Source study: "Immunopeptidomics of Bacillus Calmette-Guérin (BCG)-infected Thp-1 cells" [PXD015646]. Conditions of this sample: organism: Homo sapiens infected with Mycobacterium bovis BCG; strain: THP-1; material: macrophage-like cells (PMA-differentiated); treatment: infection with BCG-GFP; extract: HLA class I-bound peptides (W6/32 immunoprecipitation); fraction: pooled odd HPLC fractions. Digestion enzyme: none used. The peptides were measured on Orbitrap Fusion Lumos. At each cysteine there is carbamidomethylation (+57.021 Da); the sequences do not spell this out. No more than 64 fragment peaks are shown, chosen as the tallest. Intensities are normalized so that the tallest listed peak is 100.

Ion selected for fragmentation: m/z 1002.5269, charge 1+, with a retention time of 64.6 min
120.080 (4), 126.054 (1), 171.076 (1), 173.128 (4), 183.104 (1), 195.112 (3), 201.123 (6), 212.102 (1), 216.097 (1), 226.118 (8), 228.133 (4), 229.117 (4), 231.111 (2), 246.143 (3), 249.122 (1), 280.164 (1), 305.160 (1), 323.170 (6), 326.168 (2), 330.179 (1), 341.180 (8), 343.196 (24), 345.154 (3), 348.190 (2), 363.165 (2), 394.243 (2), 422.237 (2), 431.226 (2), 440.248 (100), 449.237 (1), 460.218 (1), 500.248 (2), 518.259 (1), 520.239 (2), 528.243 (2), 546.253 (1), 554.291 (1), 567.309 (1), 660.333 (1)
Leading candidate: TVFTNPPQV (prob. 0.99)
Modifications: none
Precursor mass error: +1.4 ppm
Explained intensity: 86%
Cleavages seen: 6 of 8
Observed mass: 1001.520 Da
Residues the ladder does not order: T1-V2, Q8-V9
Peak identities:
440.248,y4
343.196,y3
226.118,int PQ
323.170,int PPQ
201.123,b2
228.133,y2-H2O
173.128,a2
120.080,immonium F
195.112,int PP
246.143,y2
345.154,int FTN-H2O
363.165,int FTN
422.237,y4-H2O
348.190,b3
431.226,b4-H2O
231.111,int FT-H2O
660.333,b6
460.218,int FTNP
216.097,int TN
449.237,b4
554.291,y5
249.122,int FT
546.253,b5-NH3
212.102,int NP